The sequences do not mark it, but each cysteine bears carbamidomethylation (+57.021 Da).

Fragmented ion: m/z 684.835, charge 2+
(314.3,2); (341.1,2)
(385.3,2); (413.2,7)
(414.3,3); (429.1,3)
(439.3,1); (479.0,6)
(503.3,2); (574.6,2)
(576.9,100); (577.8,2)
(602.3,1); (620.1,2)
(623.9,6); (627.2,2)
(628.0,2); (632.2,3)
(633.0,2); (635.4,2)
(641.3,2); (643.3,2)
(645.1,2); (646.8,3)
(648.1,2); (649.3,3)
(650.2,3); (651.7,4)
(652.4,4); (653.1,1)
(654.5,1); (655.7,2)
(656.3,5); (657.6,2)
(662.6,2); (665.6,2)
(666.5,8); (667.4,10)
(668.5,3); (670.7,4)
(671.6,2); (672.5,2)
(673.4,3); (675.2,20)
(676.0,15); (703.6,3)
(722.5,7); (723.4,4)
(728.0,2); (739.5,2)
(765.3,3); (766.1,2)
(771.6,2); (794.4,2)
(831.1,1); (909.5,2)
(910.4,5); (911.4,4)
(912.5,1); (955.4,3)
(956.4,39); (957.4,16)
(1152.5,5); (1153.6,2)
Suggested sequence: SEPVPDNTDAPVK
Confidence: 0.99
Alternatives: none
Molecular formula: C58H93N15O23; Calculated mass: 1367.6569 Da; Matched intensity: 48%; Bond coverage: 3 of 12
Fragment assignments:
* 385.3 = a4
* 413.2 = b4
* 576.9 = y11++
* 955.4 = b9
* 956.4 = y9
* 957.4 = y9 isotope
* 1152.5 = y11
* 1153.6 = y11 isotope

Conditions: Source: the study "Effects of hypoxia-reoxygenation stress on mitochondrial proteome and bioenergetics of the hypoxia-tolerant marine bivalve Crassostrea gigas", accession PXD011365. The sample was prepared from Magallana gigas. Sample details: material: gill mitochondria; extract: phosphoprotein-enriched mitochondrial proteins. The digestion used trypsin. The fragment scans are low resolution (about ±0.5 m/z).